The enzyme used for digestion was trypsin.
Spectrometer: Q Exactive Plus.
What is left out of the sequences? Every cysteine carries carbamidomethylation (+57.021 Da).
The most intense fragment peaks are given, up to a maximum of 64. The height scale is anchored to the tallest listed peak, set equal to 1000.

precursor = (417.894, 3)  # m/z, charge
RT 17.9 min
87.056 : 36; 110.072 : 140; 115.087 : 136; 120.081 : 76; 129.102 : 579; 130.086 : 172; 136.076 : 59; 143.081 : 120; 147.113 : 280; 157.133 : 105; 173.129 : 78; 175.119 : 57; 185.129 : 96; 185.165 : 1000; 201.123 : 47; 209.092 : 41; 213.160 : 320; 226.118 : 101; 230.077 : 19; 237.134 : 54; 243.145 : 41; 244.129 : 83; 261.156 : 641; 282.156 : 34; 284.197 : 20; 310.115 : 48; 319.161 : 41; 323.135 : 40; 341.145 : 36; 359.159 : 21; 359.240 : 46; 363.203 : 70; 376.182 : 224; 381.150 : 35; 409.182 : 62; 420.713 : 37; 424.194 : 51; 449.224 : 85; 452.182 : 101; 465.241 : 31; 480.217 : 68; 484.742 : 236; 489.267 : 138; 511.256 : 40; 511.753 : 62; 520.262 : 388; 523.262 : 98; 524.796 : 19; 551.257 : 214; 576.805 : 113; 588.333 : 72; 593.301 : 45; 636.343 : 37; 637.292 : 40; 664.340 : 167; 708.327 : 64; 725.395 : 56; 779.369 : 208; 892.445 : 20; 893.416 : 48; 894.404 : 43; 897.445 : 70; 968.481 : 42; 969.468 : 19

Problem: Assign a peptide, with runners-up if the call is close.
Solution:
- VLAAGDHVIN(deam)NK | high, 99%

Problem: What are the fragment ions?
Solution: {"87.056": "immonium N", "110.072": "immonium H", "115.087": "int. AA-CO", "129.102": "y1-H2O", "130.086": "y1-NH3", "143.081": "int. AA", "147.113": "y1", "157.133": "int. LA-CO", "185.129": "int. LA", "185.165": "a2", "213.160": "b2", "230.077": "int. N(deam)N", "237.134": "int. HV", "243.145": "y2-H2O", "244.129": "y2-NH3", "261.156": "y2", "284.197": "b3", "310.115": "int. GDH", "359.159": "y3-NH3", "363.203": "y6²⁺", "376.182": "y3", "381.150": "int. AGDH", "409.182": "int. GDHV", "420.713": "y7²⁺", "449.224": "y8²⁺", "484.742": "y9²⁺", "489.267": "y4", "511.256": "y10-H2O²⁺", "511.753": "y10-NH3²⁺", "520.262": "y10²⁺", "576.805": "y11²⁺", "588.333": "y5", "636.343": "a7", "664.340": "b7", "725.395": "y6", "897.445": "y8", "968.481": "y9"}

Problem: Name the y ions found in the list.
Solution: y1, y2, y3, y4, y5, y6, y7, y8, y9, y10 and y11.

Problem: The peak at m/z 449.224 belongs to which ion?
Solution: m/z 449.224 is y8²⁺: the last 8 residues (GDHVINNK), charge 2+.

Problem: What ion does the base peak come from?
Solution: m/z 185.165 = a2; the first 2 residues (VL), charge 1+, minus CO.